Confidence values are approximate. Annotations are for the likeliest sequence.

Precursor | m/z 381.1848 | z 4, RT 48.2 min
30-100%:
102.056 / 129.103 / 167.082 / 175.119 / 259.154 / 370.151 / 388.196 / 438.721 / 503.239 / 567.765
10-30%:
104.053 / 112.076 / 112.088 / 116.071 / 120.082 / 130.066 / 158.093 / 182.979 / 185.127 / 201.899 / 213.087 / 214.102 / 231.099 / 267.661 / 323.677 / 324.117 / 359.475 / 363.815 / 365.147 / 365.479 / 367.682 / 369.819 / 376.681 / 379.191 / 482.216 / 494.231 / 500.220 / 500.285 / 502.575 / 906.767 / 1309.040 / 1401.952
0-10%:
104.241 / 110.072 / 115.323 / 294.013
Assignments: 175.119 y_1, 259.154 y_3^2+, 323.677 y_4^2+, 438.721 y_6^2+, 503.239 y_7^2+, 567.765 y_8^2+, 388.196 b_3, 158.093 y_1-17, 379.191 y_5-18^2+, 494.231 y_7-18^2+, 500.220 b_4-17, 376.681 precursor-18^4+, 213.087 internal ET-18, 231.099 internal ET, 102.056 immonium E, 104.053 immonium M, 112.088 immonium R-17
Peptide call: QMKEETEEWRR
Posterior probability: 99%
Mods: none | Calculated monoisotopic mass: 1520.7042 Da | Precursor error: +3.9 ppm | Matched intensity: 51% | Bond coverage: 6 of 10 | Protein's organism: Homo sapiens | Observed mass: 1520.710 Da

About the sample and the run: This sample is of Homo sapiens origin. Sample conditions: material: cultured cells; method: SILAC triplex (light, medium, heavy), Q Exactive HCD DDA; mixed cell types: embryonic stem cells, embryonic stem cell-derived MSC, bone marrow-derived MSC; extract: nuclear protein fraction; fraction: 3. The sample was digested using trypsin. Precursor fragmentation: HCD.